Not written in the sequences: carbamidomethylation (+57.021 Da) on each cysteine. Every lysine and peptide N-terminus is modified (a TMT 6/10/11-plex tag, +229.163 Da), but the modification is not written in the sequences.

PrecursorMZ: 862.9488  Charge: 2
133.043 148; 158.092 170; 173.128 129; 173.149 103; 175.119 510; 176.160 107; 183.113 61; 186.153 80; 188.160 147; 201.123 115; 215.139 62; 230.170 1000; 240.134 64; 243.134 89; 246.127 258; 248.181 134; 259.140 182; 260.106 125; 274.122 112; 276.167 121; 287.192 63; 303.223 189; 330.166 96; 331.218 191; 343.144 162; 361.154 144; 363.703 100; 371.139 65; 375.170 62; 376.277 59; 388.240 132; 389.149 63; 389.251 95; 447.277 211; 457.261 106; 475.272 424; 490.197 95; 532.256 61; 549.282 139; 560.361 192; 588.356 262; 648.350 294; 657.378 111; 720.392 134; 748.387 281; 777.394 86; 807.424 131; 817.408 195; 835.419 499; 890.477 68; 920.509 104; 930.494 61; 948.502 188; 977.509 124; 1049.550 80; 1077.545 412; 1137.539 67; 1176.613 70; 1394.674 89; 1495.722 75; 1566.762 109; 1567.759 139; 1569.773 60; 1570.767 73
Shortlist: {"TGSLCSLEVCITR": "very strong, 99%"}
Modifications: only the fixed ones
Molecular formula: C68[13C]4H126N19[15N]O24S2
Calculated mass: 1723.8800 Da
Error: +1.8 ppm
Intensity explained: 86%
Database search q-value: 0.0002
Taxon: Rattus norvegicus
Measured neutral mass: 1723.883 Da
Order not shown by the fragments: none
Annotated peaks: {"230.170": "tag ion", "175.119": "y1", "835.419": "b6", "475.272": "b3", "1077.545": "b8", "648.350": "y5", "748.387": "b5", "588.356": "b4", "246.127": "internal-LC-CO", "447.277": "a3", "817.408": "b6-H2O", "560.361": "a4", "331.218": "b1", "303.223": "a1", "948.502": "b7", "259.140": "y2-NH3", "158.092": "y1-NH3", "343.144": "internal-SLC-H2O", "133.043": "immonium C(cam)", "361.154": "internal-SLC", "549.282": "y4", "720.392": "a5", "388.240": "b2", "807.424": "a6", "173.128": "internal-SL-CO", "260.106": "internal-VC", "977.509": "y8", "276.167": "y2", "201.123": "internal-SL", "274.122": "internal-LC", "457.261": "b3-H2O", "920.509": "a7", "330.166": "internal-SLE", "490.197": "internal-CSLE", "389.251": "y3", "243.134": "internal-LE", "1394.674": "y12", "777.394": "y6", "1049.550": "a8", "1176.613": "b9", "890.477": "y7", "1137.539": "y9", "371.139": "internal-EVC-H2O", "389.149": "internal-EVC", "215.139": "internal-IT", "375.170": "internal-CIT", "930.494": "b7-H2O", "183.113": "internal-SL-H2O", "532.256": "y4-NH3"}

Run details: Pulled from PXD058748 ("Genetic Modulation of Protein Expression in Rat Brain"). The sample originates from Rattus norvegicus. Recorded for this sample: material: whole brain. The protease here was trypsin. The spectra come from Orbitrap Fusion, and fragmentation was by HCD.